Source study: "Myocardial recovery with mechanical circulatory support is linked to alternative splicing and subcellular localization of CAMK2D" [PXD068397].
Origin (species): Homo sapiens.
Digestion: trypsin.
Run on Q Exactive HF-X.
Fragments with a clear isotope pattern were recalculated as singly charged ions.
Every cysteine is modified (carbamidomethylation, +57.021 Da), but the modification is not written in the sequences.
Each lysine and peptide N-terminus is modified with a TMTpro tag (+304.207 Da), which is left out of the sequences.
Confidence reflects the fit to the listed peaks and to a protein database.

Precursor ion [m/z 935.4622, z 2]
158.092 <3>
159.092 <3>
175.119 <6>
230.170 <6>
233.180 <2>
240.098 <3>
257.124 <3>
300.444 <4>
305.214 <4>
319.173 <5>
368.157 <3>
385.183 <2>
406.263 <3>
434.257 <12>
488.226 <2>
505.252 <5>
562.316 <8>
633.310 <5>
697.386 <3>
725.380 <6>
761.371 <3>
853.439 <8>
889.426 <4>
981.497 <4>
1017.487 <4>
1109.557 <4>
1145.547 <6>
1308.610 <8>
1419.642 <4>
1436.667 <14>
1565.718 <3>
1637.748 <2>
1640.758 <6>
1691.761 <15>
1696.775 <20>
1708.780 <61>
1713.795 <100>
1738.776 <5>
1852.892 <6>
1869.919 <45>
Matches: {"EQYQQQQQWGSR": 0.99}
Calculated mass: 1868.9090 Da
Error: +0.4 ppm
Matched intensity: 42%
Backbone bonds with an ion: 10 of 11
Protein: Heterogeneous nuclear ribonucleoprotein D0 (HNRNPD, Q14103)
Protein positions: 261-272
Residues whose order the peaks leave open: G10-S11
Fragment annotation: 175.119: y(1) +R | 319.173: y(3) +GS | 505.252: y(4) +W | 633.310: y(5) +Q | 761.371: y(6) +Q | 889.426: y(7) +Q | 1017.487: y(8) +Q | 1145.547: y(9) +Q | 1308.610: y(10) +Y | 1436.667: y(11) +Q | 434.257: b(1) +E | 562.316: b(2) +Q | 725.380: b(3) +Y | 853.439: b(4) +Q | 981.497: b(5) +Q | 1109.557: b(6) +Q | 158.092: y(1)-NH3 | 488.226: y(4)-NH3 | 1419.642: y(11)-NH3 | 406.263: a(1) | 697.386: a(3) | 1869.919: precursor | 385.183: int QQQ | 159.092: imm(W) | 305.214: tag ion